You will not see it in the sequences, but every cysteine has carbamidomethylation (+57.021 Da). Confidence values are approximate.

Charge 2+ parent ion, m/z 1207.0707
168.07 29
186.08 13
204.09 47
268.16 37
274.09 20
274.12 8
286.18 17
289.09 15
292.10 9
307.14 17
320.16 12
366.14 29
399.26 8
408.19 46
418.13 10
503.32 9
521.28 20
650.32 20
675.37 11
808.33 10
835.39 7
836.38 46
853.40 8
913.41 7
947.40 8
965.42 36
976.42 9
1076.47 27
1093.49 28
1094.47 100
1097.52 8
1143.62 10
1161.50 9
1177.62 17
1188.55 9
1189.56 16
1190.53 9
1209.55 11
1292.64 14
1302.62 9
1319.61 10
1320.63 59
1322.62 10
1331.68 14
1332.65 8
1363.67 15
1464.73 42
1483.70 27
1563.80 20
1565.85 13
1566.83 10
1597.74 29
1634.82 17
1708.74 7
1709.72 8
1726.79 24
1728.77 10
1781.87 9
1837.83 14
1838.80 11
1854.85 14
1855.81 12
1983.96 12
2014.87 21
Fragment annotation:
307.14,y2
408.19,y3
521.28,y4
650.32,y5
836.38,y7
965.42,y8
1094.47,y9
1320.63,y11
1483.70,y12
1597.74,y13
1726.79,y14
1854.85,y15
2014.87,y16
286.18,b3
399.26,b4
1093.49,b9
947.40,y8-H2O
1190.53,y10-NH3
1837.83,y15-NH3
268.16,b3-H2O
913.41,b8-NH3
1076.47,b9-NH3
1189.56,b10-NH3
1302.62,b11-NH3
274.12,LC internal
289.09,CQ internal
Leading candidate: VSVLCQENYLIQ[+0.9840]EGEEITCK, probability 99%
Calculated monoisotopic mass: 2412.1189 Da
Share of listed intensity explained: 55%
Organism: Homo sapiens
Measured neutral mass: 2412.127 Da
Stretches of unproven order: V1-V3, G14-E15, C19-K20

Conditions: Sample from Homo sapiens. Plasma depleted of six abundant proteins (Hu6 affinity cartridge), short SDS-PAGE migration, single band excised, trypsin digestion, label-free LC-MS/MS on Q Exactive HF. Recorded for this sample: material: depleted plasma; time: baseline; treatment: none (pre-treatment); clinical group: axial spondyloarthritis, responder. Digested with trypsin. Acquisition instrument: Q Exactive HF.